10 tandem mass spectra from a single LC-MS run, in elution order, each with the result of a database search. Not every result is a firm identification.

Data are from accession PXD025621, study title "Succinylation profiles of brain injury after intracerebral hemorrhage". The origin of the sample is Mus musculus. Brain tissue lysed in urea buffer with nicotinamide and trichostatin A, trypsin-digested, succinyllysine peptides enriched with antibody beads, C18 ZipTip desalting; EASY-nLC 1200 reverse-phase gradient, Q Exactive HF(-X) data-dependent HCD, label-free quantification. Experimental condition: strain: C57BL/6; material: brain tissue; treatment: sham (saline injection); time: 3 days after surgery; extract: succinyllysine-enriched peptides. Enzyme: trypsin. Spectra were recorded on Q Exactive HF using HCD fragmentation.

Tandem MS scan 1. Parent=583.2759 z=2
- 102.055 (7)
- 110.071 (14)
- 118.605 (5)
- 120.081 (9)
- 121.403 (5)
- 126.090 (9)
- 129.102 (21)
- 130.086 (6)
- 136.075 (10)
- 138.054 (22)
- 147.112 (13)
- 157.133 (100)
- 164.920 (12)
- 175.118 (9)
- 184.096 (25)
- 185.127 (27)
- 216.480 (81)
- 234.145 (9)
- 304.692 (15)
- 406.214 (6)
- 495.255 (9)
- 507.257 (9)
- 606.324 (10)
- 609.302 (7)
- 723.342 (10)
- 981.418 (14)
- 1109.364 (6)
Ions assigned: immonium E (102.055); immonium F (120.081); y1-H2O (129.102); y1-NH3 (130.086); y1 (147.112); a2 (157.133); b2 (185.127); y2 (234.145); y4 (495.255); y5 (609.302); y6 (723.342); y8 (981.418)
Rank 1: AIEENNNFSK, probability 70% / ALEENNNFSK, probability 25%

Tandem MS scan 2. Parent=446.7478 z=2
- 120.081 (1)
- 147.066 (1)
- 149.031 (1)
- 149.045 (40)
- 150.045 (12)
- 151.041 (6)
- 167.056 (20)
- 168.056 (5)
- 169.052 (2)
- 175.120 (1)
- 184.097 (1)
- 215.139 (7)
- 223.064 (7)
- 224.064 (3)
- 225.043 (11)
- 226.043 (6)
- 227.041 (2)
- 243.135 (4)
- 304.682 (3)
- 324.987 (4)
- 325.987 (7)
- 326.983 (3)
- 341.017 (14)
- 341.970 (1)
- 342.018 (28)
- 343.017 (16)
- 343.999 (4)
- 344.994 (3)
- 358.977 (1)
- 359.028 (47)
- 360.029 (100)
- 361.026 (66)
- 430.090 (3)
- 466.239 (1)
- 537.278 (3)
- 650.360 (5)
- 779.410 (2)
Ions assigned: y1 (175.120); a2 (215.139); b2 (243.135); y3 (466.239); y4 (537.278); y5 (650.360); y6 (779.410)
Rank 1: LELAQYR, probability 80% / other, probability 20%

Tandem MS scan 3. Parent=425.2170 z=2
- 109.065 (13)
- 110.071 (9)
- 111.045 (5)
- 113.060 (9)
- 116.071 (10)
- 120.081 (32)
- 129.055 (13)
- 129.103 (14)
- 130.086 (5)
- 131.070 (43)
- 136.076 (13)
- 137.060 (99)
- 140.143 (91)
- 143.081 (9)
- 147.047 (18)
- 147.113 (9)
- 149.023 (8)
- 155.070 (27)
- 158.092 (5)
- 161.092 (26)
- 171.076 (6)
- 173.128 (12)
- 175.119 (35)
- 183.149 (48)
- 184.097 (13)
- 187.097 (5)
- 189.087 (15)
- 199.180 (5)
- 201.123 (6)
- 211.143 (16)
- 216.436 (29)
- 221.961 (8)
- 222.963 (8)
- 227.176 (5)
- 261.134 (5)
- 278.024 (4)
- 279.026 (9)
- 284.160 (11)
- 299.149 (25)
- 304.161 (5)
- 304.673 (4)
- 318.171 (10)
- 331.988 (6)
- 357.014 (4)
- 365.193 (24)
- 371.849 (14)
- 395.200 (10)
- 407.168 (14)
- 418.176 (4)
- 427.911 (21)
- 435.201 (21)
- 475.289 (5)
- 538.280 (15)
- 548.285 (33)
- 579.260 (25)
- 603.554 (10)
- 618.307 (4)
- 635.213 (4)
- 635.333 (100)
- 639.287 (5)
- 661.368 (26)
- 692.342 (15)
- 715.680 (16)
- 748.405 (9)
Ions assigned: nothing assigned
Rank 1: none found

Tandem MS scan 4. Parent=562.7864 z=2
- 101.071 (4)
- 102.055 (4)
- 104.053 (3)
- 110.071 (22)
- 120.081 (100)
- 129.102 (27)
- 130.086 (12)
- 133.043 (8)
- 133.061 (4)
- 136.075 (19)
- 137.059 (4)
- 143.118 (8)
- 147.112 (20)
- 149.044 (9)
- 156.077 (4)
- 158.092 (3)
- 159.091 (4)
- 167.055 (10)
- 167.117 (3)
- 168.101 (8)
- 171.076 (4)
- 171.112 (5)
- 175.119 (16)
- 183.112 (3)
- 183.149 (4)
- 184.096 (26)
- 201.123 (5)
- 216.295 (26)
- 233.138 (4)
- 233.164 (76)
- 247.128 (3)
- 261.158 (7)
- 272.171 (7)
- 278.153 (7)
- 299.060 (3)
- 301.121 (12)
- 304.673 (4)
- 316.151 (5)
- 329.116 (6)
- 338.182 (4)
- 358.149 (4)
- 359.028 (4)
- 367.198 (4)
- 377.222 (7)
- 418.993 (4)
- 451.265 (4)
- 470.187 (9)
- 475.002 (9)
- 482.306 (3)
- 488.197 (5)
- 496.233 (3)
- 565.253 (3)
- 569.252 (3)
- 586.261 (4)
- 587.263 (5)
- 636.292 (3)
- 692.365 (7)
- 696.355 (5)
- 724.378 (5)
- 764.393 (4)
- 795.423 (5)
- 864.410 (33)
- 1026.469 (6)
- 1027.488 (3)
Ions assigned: immonium M (104.053); immonium F (120.081); y1-H2O (129.102); y1-NH3 (130.086); IG-CO internal (143.118); y1 (147.112); IG internal (171.112); a2 (233.164); b2 (261.158); y2 (278.153); SK[Succinyl] internal (316.151); y3 (377.222); GDSK[Succinyl] internal (488.197); y5 (692.365); y7 (864.410)
Rank 1: FIGDSK[Succinyl]VMK, probability 75% / other, probability 25%

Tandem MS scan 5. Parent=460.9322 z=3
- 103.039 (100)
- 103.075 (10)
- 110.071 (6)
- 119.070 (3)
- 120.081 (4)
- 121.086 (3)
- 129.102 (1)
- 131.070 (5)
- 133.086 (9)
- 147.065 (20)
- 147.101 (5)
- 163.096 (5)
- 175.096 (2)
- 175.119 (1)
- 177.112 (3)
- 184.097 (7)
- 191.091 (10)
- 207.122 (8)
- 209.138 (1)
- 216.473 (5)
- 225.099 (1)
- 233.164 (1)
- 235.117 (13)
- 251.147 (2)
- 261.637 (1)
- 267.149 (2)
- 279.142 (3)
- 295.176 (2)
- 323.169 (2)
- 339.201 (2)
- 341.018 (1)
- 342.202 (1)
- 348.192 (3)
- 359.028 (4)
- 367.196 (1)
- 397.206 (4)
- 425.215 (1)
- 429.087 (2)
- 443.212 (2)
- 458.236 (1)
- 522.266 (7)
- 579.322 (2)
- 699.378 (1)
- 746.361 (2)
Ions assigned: immonium H (110.071); y1-H2O (129.102); y2-NH3 (267.149); b2 (342.202); y4 (458.236); y7 (699.378)
Rank 1: LK[Succinyl]GAVLAAVSSHK, probability 45% / other, probability 55%

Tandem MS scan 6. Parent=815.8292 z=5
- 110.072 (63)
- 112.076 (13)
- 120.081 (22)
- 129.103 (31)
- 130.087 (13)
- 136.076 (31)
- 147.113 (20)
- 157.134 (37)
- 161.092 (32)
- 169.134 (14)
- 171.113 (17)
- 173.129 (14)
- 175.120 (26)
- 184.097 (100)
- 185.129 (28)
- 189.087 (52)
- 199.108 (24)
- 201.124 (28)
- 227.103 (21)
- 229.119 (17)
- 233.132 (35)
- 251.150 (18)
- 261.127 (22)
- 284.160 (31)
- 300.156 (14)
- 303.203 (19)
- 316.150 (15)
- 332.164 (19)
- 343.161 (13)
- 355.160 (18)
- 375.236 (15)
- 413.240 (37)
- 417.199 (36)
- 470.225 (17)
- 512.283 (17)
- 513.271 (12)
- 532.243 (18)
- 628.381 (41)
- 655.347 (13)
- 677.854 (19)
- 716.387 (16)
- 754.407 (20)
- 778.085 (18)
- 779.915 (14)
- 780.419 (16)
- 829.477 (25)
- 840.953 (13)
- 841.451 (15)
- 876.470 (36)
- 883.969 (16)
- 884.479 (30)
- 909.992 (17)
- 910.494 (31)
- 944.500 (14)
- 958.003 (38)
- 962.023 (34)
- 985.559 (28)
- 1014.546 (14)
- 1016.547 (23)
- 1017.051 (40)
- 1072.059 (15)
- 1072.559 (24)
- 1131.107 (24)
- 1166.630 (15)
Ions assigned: nothing assigned
Rank 1: not identified

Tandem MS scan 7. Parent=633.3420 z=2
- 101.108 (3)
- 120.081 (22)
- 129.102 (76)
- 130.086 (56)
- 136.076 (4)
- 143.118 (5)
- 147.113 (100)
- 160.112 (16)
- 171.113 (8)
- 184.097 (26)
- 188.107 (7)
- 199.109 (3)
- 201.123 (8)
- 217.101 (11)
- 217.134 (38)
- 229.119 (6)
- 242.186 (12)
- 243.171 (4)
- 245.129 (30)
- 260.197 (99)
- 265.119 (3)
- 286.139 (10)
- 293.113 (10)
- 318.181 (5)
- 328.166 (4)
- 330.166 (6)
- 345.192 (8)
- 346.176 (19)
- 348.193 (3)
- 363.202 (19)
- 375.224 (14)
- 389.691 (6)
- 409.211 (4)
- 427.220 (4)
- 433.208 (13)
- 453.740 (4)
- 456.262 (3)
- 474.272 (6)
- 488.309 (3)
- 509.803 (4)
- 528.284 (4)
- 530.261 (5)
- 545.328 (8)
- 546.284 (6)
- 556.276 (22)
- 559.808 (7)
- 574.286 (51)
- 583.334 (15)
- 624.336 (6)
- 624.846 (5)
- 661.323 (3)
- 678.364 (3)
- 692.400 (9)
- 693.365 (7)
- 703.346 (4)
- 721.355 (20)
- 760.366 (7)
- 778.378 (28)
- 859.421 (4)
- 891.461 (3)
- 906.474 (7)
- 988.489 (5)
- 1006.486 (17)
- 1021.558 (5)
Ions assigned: nothing assigned
Rank 1: not identified

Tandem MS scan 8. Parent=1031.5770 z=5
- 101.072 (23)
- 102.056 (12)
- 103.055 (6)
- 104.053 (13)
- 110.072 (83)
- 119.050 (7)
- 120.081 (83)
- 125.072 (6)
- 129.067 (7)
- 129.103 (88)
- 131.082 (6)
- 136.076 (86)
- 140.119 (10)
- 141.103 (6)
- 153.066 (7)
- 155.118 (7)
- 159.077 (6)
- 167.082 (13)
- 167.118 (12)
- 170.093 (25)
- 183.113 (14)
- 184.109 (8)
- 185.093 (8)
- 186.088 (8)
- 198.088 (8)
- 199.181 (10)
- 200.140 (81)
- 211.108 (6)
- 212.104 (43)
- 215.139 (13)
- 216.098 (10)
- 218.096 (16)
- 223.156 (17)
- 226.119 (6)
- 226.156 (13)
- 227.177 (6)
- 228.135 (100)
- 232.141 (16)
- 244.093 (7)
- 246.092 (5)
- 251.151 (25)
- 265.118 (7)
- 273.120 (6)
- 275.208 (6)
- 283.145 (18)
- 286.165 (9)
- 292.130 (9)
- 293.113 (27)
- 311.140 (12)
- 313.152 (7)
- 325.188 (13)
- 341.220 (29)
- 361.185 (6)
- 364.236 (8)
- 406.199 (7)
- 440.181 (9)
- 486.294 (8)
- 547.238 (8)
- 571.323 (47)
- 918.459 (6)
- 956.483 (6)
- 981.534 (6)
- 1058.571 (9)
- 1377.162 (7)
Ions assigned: nothing assigned
Rank 1: not identified

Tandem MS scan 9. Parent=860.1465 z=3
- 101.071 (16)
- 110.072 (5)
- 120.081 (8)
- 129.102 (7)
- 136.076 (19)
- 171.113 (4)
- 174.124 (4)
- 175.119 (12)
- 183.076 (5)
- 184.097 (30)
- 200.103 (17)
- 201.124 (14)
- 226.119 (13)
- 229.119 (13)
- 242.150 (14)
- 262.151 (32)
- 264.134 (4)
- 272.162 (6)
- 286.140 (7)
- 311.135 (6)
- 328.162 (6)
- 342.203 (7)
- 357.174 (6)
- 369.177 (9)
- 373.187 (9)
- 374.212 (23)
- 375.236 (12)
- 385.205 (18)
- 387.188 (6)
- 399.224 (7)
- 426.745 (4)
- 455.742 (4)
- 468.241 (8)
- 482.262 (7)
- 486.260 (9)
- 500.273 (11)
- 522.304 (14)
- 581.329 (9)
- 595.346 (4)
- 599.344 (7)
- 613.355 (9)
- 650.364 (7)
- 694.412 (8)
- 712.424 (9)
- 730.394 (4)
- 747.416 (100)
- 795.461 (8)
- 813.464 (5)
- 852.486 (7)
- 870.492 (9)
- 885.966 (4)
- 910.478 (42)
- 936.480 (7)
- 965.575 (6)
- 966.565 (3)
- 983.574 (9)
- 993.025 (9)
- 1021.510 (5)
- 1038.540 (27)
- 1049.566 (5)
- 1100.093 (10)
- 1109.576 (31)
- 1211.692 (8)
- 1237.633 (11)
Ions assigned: nothing assigned
Rank 1: unknown

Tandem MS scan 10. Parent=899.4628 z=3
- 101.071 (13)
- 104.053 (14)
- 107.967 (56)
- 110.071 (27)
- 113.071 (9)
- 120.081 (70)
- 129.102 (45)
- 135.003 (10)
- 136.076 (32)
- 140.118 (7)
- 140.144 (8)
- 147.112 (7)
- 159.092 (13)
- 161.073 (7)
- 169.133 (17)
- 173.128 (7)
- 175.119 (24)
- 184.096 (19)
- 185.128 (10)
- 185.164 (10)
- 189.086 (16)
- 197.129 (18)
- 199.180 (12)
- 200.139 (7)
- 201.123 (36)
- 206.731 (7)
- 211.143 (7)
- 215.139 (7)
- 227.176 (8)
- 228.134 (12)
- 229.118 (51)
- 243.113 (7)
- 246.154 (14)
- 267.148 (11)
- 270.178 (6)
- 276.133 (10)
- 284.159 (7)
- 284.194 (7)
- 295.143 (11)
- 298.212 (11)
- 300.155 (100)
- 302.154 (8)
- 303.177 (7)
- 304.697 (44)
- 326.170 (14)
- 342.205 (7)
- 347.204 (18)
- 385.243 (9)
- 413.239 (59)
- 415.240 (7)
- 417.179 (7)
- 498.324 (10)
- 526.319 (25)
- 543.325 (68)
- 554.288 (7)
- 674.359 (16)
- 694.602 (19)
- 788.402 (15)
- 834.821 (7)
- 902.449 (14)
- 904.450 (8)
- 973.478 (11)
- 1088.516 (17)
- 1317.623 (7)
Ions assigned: immonium M (104.053); PV-CO internal (169.133); y1 (175.119); LA internal (185.128); PV internal (197.129); IL-CO internal (199.180); a2 (201.123); IL internal (227.176); b2 (229.118); y2 (246.154); LLG internal (284.194); LAI internal (298.212); b3 (300.155); LGM internal (302.154); LDP internal (326.170); y3 (347.204); a4 (385.243); b4 (413.239); LLGM internal (415.240); GMLD internal (417.179); a5 (498.324); b5 (526.319); y5 (543.325); y6 (674.359); y7 (788.402); y8 (902.449); y9 (973.478); y10 (1088.516)
Rank 1: DLAILLGMLDPVEK[Succinyl]DANNMPVTAR, probability 99%
Share of listed intensity explained: 53%
Order taken from the database: D1-L2, L6-K14, P20-V21